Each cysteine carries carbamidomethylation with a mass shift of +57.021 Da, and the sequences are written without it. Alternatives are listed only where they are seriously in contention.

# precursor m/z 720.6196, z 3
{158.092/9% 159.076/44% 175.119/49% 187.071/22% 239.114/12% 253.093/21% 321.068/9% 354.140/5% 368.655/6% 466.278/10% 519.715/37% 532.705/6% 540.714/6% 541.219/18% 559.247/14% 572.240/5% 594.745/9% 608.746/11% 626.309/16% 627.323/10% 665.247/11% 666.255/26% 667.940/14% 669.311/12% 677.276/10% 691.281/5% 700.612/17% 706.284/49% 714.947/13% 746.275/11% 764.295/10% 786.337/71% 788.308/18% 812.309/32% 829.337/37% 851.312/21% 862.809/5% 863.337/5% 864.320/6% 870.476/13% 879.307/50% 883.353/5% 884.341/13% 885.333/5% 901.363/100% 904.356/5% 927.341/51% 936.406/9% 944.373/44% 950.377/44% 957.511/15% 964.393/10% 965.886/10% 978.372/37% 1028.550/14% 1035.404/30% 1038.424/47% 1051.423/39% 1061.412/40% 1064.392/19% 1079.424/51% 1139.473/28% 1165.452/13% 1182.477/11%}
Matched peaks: 158.092 [y1-NH3+] | 159.076 [a2+] | 175.119 [y1+] | 187.071 [b2+] | 239.114 [int TH] | 253.093 [int HD] | 321.068 [int CC] | 354.140 [int THD] | 532.705 [y7-NH3++] | 541.219 [y7++] | 559.247 [b5+] | 608.746 [b10++] | 666.255 [b11++] | 669.311 [y4+] | 714.947 [p-NH3+++] | 746.275 [b12++] | 829.337 [y5+] | 851.312 [a7+] | 879.307 [b7+] | 927.341 [y6-NH3+] | 944.373 [y6+] | 950.377 [a8+] | 978.372 [b8+] | 1051.423 [a9+] | 1061.412 [b9-H2O+] | 1079.424 [b9+] | 1165.452 [y8-NH3+] | 1182.477 [y8+]
Proposed sequence: DATDRCCVTHDCCYK[Carbamyl]R (good)
Chemical formula: C82H130N30O31S4 | Precursor mass error: -1.5 ppm | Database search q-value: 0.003 | Protein match: Phospholipase A2, membrane associated (PLA2G2A, P14555) | Location: 58-73 | Residues the ladder does not order: D1-A2, T3-R5, C13-K15

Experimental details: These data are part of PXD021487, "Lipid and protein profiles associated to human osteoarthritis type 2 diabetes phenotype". Sample: Homo sapiens. Sample conditions: material: cartilage tissue; clinical group: osteoarthritis; extract: tryptic peptide digest. Digestion protease: trypsin. Setup: Q Exactive, HCD.